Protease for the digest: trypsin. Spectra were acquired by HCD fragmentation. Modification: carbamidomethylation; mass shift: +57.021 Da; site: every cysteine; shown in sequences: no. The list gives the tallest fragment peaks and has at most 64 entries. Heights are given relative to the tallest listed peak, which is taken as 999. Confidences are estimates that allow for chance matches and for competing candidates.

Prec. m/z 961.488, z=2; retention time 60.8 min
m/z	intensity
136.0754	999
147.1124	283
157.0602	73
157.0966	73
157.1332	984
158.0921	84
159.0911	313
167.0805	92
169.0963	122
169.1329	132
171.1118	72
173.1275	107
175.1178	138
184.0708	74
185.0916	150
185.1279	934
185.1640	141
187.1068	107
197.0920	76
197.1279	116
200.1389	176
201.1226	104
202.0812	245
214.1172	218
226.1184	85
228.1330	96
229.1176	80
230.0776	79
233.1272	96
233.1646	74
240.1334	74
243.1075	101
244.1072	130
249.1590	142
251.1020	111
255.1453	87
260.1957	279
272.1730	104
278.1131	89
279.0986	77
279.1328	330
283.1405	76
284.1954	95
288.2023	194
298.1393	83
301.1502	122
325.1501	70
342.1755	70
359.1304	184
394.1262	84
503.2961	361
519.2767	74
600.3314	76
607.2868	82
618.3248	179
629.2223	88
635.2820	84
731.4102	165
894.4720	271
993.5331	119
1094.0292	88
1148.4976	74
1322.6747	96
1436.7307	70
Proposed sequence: AIVNSDSNQVYLDGWLK
Chance of being right: 99%
Molecular formula: C86H132N22O28; Share of listed intensity explained: 62%; Bond coverage: 10 of 16; Neutral mass: 1920.961 Da; Residues the ladder does not order: A1-I2, N4-D6, S7-Q9, G14-W15
Interpreted peaks:
136.0754	999	imm. Y
147.1124	283	y1
157.0602	73	?
157.0966	73	?
157.1332	984	a2
158.0921	84	?
159.0911	313	imm. W
167.0805	92	?
169.0963	122	?
169.1329	132	?
171.1118	72	?
173.1275	107	?
175.1178	138	?
184.0708	74	internal NS-H2O
185.0916	150	?
185.1279	934	b2
185.1640	141	?
187.1068	107	?
197.0920	76	?
197.1279	116	?
200.1389	176	internal QV-CO
201.1226	104	internal LD-CO
202.0812	245	internal NS
214.1172	218	internal VN
226.1184	85	?
228.1330	96	internal QV
229.1176	80	internal LD
230.0776	79	?
233.1272	96	?
233.1646	74	?
240.1334	74	?
243.1075	101	internal NQ
244.1072	130	internal GW
249.1590	142	?
251.1020	111	?
255.1453	87	?
260.1957	279	y2
272.1730	104	?
278.1131	89	?
279.0986	77	?
279.1328	330	?
283.1405	76	internal VNS-H2O
284.1954	95	b3
288.2023	194	?
298.1393	83	?
301.1502	122	internal VNS
325.1501	70	?
342.1755	70	internal NQV
359.1304	184	?
394.1262	84	?
503.2961	361	y4
519.2767	74	?
600.3314	76	?
607.2868	82	?
618.3248	179	y5
629.2223	88	?
635.2820	84	?
731.4102	165	y6
894.4720	271	y7
993.5331	119	y8
1094.0292	88	?
1148.4976	74	?
1322.6747	96	y11
1436.7307	70	?